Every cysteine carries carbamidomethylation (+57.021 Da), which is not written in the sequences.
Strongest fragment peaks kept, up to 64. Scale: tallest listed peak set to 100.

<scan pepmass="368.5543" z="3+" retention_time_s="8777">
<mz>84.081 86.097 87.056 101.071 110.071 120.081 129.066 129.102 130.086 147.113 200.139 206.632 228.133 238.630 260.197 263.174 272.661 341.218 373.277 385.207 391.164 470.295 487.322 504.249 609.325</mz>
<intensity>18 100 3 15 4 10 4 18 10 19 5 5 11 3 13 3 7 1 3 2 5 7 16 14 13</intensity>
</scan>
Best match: M[Oxidation]KDLLNLLK 0.99
Modifications: oxidation on M1
Molecular formula: C49H90N12O14S
Theoretical neutral mass: 1102.6420 Da
Matched intensity: 79%
Backbone bonds with an ion: 6 of 8
Taxon: Pseudomonas putida
Measured neutral mass: 1102.641 Da
Explained peaks:
* 86.10 = imm(L/I)
* 147.11 = y1
* 84.08 = imm(K-NH3)
* 129.10 = y1-H2O
* 487.32 = y4
* 504.25 = b4
* 260.20 = y2
* 228.13 = internal-LN
* 130.09 = y1-NH3
* 470.30 = y4-NH3
* 200.14 = internal-LN-CO
* 391.16 = b3
* 373.28 = y3
* 87.06 = imm(N)
* 341.22 = internal-LLN

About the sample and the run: Source species: Pseudomonas putida KT2440. Experimental condition: strain: PaW85 (KT2440 isogenic); material: whole cells; genotype: wild type; medium: M9 glucose + casamino acids; time: mid-log phase. Digestion of the proteins employed trypsin. The measurements were made on LTQ Orbitrap XL.